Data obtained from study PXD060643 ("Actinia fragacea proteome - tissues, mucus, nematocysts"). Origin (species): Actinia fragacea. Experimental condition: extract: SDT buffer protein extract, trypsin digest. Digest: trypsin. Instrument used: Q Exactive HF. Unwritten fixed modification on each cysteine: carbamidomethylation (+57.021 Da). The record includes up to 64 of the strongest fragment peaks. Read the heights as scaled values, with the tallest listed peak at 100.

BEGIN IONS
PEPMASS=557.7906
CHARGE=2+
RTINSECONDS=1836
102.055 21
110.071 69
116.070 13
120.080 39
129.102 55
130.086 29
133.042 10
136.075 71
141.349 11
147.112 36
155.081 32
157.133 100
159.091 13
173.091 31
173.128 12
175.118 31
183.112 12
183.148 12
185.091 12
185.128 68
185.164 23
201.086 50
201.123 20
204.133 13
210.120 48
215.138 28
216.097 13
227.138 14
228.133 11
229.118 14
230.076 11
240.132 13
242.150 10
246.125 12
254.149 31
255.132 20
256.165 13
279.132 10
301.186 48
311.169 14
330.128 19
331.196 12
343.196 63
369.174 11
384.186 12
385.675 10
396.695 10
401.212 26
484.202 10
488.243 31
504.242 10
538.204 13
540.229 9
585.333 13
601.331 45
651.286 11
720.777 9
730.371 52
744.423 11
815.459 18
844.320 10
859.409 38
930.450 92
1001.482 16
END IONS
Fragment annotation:
| m/z | ion |
|---|---|
| 175.12 | y1 +R |
| 401.21 | y3 +PE |
| 488.24 | y4 +S |
| 601.33 | y5 +L |
| 730.37 | y6 +E |
| 859.41 | y7 +E |
| 930.45 | y8 +A |
| 185.13 | b2 +AL |
| 256.17 | b3 +A |
| 384.19 | y3-NH3 |
| 157.13 | a2 |
| 330.13 | internal-AEE |
| 102.06 | immonium E |
Candidate: ALAEELSPER
Confidence in the match: 99%
Intensity explained: 33%; Cleavages seen: 7 of 9; Observed mass: 1113.567 Da; Order taken from the database: A1-L2, P8-E9